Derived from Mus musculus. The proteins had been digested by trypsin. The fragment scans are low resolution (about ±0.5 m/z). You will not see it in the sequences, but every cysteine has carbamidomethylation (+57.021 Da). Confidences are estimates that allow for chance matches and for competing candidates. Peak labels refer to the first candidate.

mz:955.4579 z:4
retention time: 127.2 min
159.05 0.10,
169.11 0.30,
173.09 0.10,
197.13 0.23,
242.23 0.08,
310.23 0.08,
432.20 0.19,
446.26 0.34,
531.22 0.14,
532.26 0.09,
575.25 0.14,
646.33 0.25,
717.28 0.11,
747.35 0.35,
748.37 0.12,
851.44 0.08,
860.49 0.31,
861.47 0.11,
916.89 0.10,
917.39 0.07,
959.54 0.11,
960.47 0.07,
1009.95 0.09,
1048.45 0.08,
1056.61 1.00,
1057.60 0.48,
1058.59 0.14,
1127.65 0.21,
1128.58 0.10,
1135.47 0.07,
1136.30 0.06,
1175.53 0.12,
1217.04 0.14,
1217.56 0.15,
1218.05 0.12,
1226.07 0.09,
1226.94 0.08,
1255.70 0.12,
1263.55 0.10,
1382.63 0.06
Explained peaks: y4 (446.26), y5 +E (575.25), y6 +A (646.33), y7 +T (747.35), y8 +L (860.49), y9 +V (959.54), y10 +P (1056.61), y11 +A (1127.65), y12 +Q (1255.70), b3 +YMH (432.20), b4 +V (531.22), b5 +W (717.28), b8 +SED (1048.45), b9 +S (1135.47), b10 +K (1263.55), b14(2+) (851.44), b15(2+) +M (916.89), b16(2+) +W (1009.95), b19(2+) +SDE (1175.53), b20(2+) +T (1226.07), b20-H2O(2+) (1217.04), immonium W (159.05), y7 iso1 (748.37), y8 iso1 (861.47), y9 iso1 (960.47), y10 iso1 (1057.60), y11 iso1 (1128.58)
Possible peptides:
#1 YMHVWSEDSKPVELMWSDETLQAPVLTAEPSSR - high, 99%
Modified residues: none
Formula: C169H256N42O55S2
Mass error: +1.5 ppm
Share of listed intensity explained: 77%
Backbone bonds with an ion: 20 of 32
Source protein: Alpha-1B-glycoprotein (A1bg, Q19LI2)
Position in protein: 299-331
Species: Mus musculus